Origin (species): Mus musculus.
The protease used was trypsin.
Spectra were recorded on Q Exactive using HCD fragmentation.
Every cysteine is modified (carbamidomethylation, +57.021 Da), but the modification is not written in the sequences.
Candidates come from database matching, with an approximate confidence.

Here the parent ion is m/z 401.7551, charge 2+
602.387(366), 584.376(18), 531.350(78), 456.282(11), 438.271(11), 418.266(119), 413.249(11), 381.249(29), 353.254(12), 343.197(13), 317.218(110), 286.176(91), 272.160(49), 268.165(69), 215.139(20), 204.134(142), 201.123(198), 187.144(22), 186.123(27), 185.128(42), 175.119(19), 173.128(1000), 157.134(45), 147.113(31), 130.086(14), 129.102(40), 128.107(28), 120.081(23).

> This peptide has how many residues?
It has 8 residues.

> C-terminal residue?
It is lysine (K).

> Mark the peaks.
129.102 -> y1-H2O, 130.086 -> y1-NH3, 147.113 -> y1, 173.128 -> a2, 201.123 -> b2, 272.160 -> b3, 343.197 -> b4, 531.350 -> y5, 584.376 -> y6-H2O, 602.387 -> y6

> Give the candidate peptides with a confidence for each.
{"TVAASILK": "90%"}

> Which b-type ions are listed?
b2, b3 and b4.

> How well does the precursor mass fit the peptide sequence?
That is an error of -0.4 ppm, since the calculated m/z is 401.7553.

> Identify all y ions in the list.
y1, y5 and y6.